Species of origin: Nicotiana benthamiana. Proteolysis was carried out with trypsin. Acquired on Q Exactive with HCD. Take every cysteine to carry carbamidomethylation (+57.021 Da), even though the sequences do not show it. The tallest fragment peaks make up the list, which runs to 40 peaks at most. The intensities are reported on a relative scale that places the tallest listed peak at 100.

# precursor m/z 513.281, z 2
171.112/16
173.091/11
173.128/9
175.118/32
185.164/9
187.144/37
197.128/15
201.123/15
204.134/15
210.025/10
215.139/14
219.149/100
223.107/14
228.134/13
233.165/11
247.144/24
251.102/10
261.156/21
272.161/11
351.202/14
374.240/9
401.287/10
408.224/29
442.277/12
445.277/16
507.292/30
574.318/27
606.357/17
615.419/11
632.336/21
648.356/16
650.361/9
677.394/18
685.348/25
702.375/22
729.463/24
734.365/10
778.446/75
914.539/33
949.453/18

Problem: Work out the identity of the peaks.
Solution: 914.539: y_8 | 574.318: y_5 | 685.348: y_6-NH3 | 702.375: y_6 | 261.156: y_2 | 445.277: y_4 | 197.128: a_2 | 374.240: y_3

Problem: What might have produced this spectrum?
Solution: [-17.0265]-QLVQEALNK, probability 90%
Probably mixed in: FVTAVVGFGK (2+, m/z 512.80): 204.134: y_2 | 247.144: b_2 | 351.202: y_3 | 408.224: y_4 | 507.292: y_5 | 606.357: y_6 | 677.394: y_7 | 778.446: y_8